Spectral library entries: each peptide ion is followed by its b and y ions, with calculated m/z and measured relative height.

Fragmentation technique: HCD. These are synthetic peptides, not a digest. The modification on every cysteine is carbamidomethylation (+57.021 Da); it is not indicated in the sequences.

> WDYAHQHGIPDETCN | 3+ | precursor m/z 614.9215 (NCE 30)
133.06 (100) y1
293.09 (44) y2
302.11 (10) b2
394.14 (3) y3
465.18 (3) b3
469.70 (3) b7++
498.21 (17) b8++
554.75 (35) b9++
660.79 (29) b11++
673.27 (4) b5
725.31 (40) b12++
735.26 (5) y6
775.84 (18) b13++
801.33 (12) b6
855.85 (4) b14++
938.39 (5) b7
995.41 (11) b8
1108.50 (62) b9

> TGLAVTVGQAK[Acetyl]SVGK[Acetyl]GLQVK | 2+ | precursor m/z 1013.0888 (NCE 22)
147.11 (5) y1
246.18 (10) y2
272.16 (5) b3
343.20 (18) b4
374.24 (17) y3
442.27 (29) b5
487.32 (4) y4
543.31 (18) b6
544.35 (44) y5
642.38 (22) b7
699.40 (7) b8
714.45 (12) y6
741.94 (2) y14++
771.47 (59) y7
792.46 (17) y15++
826.47 (1) b17++
827.46 (11) b9
841.99 (14) y16++
870.54 (17) y8
877.51 (10) y17++
898.50 (19) b10
934.05 (2) y18++
940.04 (12) b19++
957.57 (49) y9
1068.60 (24) b11
1127.68 (36) y10
1155.64 (6) b12
1198.72 (33) y11
1254.71 (13) b13
1311.73 (6) b14
1326.77 (15) y12
1383.80 (100) y13
1481.83 (16) b15
1482.86 (28) y14
1583.91 (44) y15
1651.94 (8) b17
1682.98 (4) y16
1780.00 (5) b18

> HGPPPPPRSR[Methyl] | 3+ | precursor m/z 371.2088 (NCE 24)
195.09 (47) b2
243.63 (5) b5++
313.69 (3) y5++
362.22 (22) y6++
389.19 (6) b4
410.74 (42) y7++
459.27 (87) y8++
487.78 (100) y9++
626.37 (4) y5
723.43 (15) y6
820.48 (7) y7

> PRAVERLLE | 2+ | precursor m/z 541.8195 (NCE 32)
148.06 (24) y1
254.16 (34) b2
261.14 (18) y2
355.21 (47) b6++
411.75 (23) b7++
468.29 (65) b8++
493.29 (19) y8++
530.33 (17) y4
553.31 (20) b5
659.37 (8) y5
758.44 (22) y6
829.48 (100) y7

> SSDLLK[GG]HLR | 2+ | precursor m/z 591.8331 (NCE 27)
175.07 (8) b2
175.12 (47) y1
288.20 (29) y2
290.10 (50) b3
334.20 (4) y4++
390.75 (9) y5++
403.18 (34) b4
425.26 (72) y3
447.29 (60) y6++
504.80 (54) y7++
516.27 (16) b5
548.32 (24) y8++
667.40 (100) y4
758.40 (18) b6
780.48 (69) y5
893.57 (18) y6
895.46 (18) b7
1008.55 (44) b8

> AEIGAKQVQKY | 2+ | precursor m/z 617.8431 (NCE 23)
182.08 (5) y1
201.09 (35) b2
310.18 (43) y2
314.17 (10) b3
371.19 (6) b4
438.23 (5) y3
442.23 (9) b5
461.26 (16) y8++
463.26 (6) b9++
517.80 (100) y9++
527.31 (36) b10++
582.32 (10) y10++
665.36 (10) y5
698.38 (9) b7
793.46 (12) y6
797.45 (28) b8
864.49 (9) y7
921.52 (40) y8
925.51 (84) b9
1034.60 (13) y9

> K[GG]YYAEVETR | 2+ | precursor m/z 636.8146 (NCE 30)
175.12 (4) y1
276.17 (16) y2
405.21 (8) y3
406.21 (18) b2
504.28 (13) y4
569.27 (17) b3
633.32 (17) y5
640.31 (4) b4
704.36 (42) y6
769.35 (3) b5
867.42 (100) y7
868.42 (29) b6
997.46 (2) b7
1030.48 (26) y8

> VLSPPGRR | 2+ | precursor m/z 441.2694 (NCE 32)
175.12 (33) y1
213.16 (43) b2
243.15 (8) y4++
291.68 (100) y5++
300.19 (9) b3
335.19 (92) y6++
388.24 (3) y3
391.74 (28) y7++
485.29 (26) y4
582.35 (39) y5
669.38 (43) y6
707.42 (6) b7
782.46 (5) y7

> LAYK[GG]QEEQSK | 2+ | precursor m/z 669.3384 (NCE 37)
147.11 (24) y1
185.13 (49) b2
234.14 (57) y2
362.20 (16) y3
491.25 (39) y4
495.75 (23) y7++
577.28 (14) y8++
612.80 (9) y9++
620.29 (57) y5
748.35 (100) y6
990.49 (49) y7
1153.55 (41) y8
1224.59 (14) y9

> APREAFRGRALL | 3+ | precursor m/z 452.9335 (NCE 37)
132.10 (100) y1
169.10 (15) b2
227.62 (8) b4++
245.19 (8) y2
325.20 (31) b3
414.73 (23) b7++
452.28 (77) y8++
454.24 (62) b4
516.80 (77) y9++
521.29 (31) b9++
525.28 (46) b5
529.35 (85) y5
556.81 (15) b10++
613.35 (23) b11++
672.35 (23) b6

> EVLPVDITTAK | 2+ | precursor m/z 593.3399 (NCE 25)
229.12 (41) b2
319.20 (1) y3
342.20 (10) b3
420.25 (4) y4
422.74 (97) y8++
479.28 (35) y9++
533.33 (3) y5
648.36 (11) y6
747.42 (6) y7
844.48 (100) y8
957.56 (17) y9